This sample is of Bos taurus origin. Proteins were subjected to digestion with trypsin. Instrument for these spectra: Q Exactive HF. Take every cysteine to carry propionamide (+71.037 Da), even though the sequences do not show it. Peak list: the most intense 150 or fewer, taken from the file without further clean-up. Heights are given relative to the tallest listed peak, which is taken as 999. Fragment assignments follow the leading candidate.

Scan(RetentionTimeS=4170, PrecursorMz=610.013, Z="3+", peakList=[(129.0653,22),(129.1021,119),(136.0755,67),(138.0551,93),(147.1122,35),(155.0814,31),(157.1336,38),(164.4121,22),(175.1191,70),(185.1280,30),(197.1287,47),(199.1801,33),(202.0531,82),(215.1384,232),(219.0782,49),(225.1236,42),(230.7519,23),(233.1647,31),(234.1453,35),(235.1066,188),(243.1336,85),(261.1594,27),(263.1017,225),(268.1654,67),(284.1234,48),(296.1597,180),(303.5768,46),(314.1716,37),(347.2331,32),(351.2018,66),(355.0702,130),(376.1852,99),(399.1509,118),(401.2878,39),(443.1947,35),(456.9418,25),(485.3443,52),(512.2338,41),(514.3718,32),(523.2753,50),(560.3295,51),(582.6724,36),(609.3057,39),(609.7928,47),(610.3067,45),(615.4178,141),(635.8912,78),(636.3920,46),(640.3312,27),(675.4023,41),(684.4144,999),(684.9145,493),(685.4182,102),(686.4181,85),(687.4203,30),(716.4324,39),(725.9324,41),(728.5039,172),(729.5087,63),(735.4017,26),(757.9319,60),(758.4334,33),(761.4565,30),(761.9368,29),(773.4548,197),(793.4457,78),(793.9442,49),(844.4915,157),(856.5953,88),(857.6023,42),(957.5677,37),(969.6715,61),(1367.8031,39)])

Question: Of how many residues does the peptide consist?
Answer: Peptide length = 16 residues.

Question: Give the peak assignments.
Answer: 175.1191 (y1); 401.2878 (y3); 514.3718 (y4); 615.4178 (y5); 728.5039 (y6); 856.5953 (y7); 969.6715 (y8); 485.3443 (y8(2+)); 635.8912 (y11(2+)); 1367.8031 (y12); 684.4144 (y12(2+)); 757.9319 (y13(2+)); 793.4457 (y14(2+)); 243.1336 (b2); 314.1716 (b3); 675.4023 (y12-H2O(2+)); 725.9324 (y13-CH4SO(2+)); 761.4565 (y14-CH4SO(2+)); 225.1236 (b2-H2O); 296.1597 (b3-H2O); 443.1947 (b4-H2O); 215.1384 (a2); 155.0814 (int. PG); 157.1336 (int. LA-CO); 185.1280 (int. LA); 219.0782 (int. AM[Oxidation]); 284.1234 (int. PGE); 399.1509 (int. PGED); 512.2338 (int. PGEDL); 640.3312 (int. PGEDLK); 636.3920 (y11(2+) isotope); 684.9145 (y12(2+) isotope); 685.4182 (y12(2+) 2nd isotope); 729.5087 (y6 isotope); 758.4334 (y13(2+) isotope); 793.9442 (y14(2+) isotope); 857.6023 (y7 isotope)

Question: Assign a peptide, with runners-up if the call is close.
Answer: ELAM[Oxidation]PGEDLKLTLILR (confidence 99%)
Further peaks fit a co-eluting peptide: DFLAGGVAAAISK [z=2] - 147.1122 (y1); 234.1453 (y2); 263.1017 (b2); 376.1852 (b3); 716.4324 (y8); 773.4548 (y9); 844.4915 (y10); 957.5677 (y11)